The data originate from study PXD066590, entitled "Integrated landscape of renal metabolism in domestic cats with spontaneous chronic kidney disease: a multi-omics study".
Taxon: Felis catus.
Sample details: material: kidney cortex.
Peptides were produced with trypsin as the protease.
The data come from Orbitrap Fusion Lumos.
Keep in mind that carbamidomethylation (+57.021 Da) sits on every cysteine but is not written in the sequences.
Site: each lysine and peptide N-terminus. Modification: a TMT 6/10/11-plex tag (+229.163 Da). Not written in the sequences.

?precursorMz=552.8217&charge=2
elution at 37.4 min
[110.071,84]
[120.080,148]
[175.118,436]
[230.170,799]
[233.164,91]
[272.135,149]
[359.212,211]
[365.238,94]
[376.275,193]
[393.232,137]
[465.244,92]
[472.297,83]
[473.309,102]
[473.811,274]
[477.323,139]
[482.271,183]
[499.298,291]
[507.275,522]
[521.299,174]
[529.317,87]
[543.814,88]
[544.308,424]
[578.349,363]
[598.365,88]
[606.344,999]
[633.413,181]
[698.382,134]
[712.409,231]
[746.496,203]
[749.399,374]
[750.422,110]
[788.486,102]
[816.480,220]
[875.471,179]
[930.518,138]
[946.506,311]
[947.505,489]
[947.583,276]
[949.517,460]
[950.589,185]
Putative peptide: YNVPLNR, 0.99
Modified residues: only the fixed ones | Theoretical neutral mass: 1103.6290 Da | Mass error: -0.2 ppm | Matched intensity: 53% | Backbone bonds with an ion: 5 of 6 | Observed mass: 1103.629 Da
Fragment assignments:
mz,ion
175.12,y1 +R
499.30,y4 +PLN
598.37,y5 +V
712.41,y6 +N
393.23,b1 +Y
507.28,b2 +N
606.34,b3 +V
816.48,b5 +PL
930.52,b6 +N
272.14,y2-17
482.27,y4-17
365.24,a1
578.35,a3
788.49,a5
543.81,prec-18^2
544.31,prec-17^2
230.17,cleaved tag